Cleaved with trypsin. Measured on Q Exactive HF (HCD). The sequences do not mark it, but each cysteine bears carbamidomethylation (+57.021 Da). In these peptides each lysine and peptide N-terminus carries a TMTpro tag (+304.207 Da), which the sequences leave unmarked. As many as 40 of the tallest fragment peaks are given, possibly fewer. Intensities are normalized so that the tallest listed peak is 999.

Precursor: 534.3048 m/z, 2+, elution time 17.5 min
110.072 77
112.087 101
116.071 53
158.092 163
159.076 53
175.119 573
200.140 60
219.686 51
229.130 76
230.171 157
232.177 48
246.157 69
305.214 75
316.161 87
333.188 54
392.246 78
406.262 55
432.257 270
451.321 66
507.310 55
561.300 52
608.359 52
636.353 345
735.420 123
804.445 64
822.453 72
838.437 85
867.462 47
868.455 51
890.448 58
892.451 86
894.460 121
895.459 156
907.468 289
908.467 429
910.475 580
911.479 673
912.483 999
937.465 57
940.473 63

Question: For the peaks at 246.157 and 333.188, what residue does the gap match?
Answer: The gap is 87.031, which matches serine (S), residue mass 87.032.

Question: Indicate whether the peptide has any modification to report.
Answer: Nope.

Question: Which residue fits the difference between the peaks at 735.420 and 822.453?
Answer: Observed 87.033, residue mass 87.032, matched to serine (S).

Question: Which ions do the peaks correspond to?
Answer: 112.087 is Imm-R-17, 158.092 is y1-17, 175.119 is y1, 229.130 is y2-17, 246.157 is y2, 305.214 is whole tag, 316.161 is y3-17, 333.188 is y3, 406.262 is b1, 432.257 is y4, 507.310 is b2, 561.300 is y5, 608.359 is a3, 636.353 is b3, 735.420 is b4, 804.445 is b5-18, 822.453 is b5

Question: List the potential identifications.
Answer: TTEVSAR
Confidence in the match: secure, 99%

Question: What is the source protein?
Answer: 5-methyltetrahydropteroyltriglutamate--homocysteine methyltransferase 2 (MS2, Q9SRV5), residues 413 to 419 (shared; other genes: 2).

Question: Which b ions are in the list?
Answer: b1, b2, b3, b4 and b5.